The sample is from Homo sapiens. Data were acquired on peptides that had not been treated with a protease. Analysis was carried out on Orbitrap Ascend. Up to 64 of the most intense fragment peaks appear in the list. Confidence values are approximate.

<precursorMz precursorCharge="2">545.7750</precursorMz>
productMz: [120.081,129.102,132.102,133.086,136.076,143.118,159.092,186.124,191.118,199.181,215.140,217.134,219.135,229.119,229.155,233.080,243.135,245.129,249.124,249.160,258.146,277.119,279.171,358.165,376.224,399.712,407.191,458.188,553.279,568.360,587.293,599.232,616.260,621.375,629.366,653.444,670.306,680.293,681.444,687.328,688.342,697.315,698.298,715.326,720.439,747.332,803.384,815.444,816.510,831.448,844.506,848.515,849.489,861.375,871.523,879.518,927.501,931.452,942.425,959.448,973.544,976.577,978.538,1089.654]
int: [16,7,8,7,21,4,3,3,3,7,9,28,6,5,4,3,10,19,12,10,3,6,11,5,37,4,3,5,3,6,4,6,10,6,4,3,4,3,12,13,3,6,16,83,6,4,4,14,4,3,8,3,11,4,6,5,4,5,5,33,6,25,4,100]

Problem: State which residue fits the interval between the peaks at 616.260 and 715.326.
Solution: The spacing of 99.066 matches valine (V), whose residue mass is 99.068.

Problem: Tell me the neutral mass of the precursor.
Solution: It is 1089.535 Da, since (m/z − 1.00728) × 2 gives that value.

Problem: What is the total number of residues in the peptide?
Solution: Its length is 9 residues.

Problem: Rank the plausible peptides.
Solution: KEDENVPFL, probability 0.99

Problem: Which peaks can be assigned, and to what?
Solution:
* 132.102 = y1
* 279.171 = y2
* 376.224 = y3
* 258.146 = b2
* 616.260 = b5
* 715.326 = b6
* 358.165 = b6^2
* 959.448 = b8
* 599.232 = b5-17
* 697.315 = b6-18
* 698.298 = b6-17
* 942.425 = b8-17
* 687.328 = a6
* 931.452 = a8
* 458.188 = internal-DENV
* 120.081 = imm. F

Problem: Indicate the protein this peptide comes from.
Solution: Ras-related protein Ral-A (RALA, P11233), residues 115 to 123.

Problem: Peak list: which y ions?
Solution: y1, y2 and y3.